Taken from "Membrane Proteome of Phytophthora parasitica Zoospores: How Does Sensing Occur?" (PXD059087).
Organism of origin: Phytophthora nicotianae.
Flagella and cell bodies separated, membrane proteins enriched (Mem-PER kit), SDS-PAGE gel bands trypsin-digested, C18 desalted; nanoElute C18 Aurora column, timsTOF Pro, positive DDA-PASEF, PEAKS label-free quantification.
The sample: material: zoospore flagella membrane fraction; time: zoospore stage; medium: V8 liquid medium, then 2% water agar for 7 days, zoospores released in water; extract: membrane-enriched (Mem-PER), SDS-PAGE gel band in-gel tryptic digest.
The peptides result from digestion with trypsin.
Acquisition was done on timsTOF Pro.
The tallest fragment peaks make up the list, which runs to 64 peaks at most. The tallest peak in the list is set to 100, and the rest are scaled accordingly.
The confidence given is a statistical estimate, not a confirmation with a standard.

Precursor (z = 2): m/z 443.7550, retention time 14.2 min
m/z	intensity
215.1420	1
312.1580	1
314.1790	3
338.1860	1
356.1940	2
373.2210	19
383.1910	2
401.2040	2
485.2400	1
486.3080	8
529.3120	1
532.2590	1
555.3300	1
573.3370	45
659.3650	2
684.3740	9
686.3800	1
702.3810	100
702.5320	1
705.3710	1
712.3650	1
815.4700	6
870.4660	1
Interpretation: ALESLPTR, probability 99%
Mods: none; Formula: C38H67N11O13; Precursor mass error: +3.9 ppm; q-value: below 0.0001; From protein: Necrosis inducing protein NPP1 type (AM587_10006064, W2HPT2); Protein positions: 461-468; Measured neutral mass: 885.495 Da; Order taken from the database: P6-R8
Assigned peaks:
215.1420	1	n/a
312.1580	1	n/a
314.1790	3	n/a
338.1860	1	n/a
356.1940	2	y3-NH3
373.2210	19	y3
383.1910	2	b4-H2O
401.2040	2	b4
485.2400	1	n/a
486.3080	8	y4
529.3120	1	n/a
532.2590	1	n/a
555.3300	1	y5-H2O
573.3370	45	y5
659.3650	2	n/a
684.3740	9	y6-H2O
686.3800	1	n/a
702.3810	100	y6
702.5320	1	n/a
705.3710	1	n/a
712.3650	1	n/a
815.4700	6	y7
870.4660	1	n/a